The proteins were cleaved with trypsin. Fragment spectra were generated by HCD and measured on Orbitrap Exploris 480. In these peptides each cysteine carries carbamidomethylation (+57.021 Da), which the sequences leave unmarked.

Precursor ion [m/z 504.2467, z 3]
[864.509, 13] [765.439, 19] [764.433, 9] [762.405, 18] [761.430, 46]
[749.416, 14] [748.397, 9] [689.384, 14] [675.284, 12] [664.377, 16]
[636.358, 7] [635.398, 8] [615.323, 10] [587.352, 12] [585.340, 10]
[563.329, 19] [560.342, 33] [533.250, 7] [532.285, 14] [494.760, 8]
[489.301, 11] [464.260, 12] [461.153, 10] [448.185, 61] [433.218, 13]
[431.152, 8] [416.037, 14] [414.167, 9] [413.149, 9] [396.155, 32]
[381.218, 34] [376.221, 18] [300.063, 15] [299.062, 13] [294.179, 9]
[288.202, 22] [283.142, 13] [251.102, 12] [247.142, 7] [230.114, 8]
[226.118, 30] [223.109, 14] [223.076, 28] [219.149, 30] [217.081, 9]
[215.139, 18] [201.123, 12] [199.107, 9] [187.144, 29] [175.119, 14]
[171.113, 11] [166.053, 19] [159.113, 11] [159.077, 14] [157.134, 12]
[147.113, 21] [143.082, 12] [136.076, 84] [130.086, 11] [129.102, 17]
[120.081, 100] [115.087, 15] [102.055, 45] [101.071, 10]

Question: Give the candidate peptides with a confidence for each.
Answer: TLTDEDFEALTQK - 0.99

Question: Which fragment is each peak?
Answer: Imm-F = 120.081 | Imm-E = 102.055 | y5 = 560.342 | a2 = 187.144 | y1 = 147.113 | b2 = 215.139 | y3 = 376.221 | y1-H2O = 129.102 | y6 = 689.384 | b6 = 675.284 | y1-NH3 = 130.086 | y4 = 489.301 | Imm-Q = 101.071 | int TDED = 461.153

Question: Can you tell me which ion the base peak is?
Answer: m/z 120.081 is identified as Imm-F, representing the immonium ion of phenylalanine.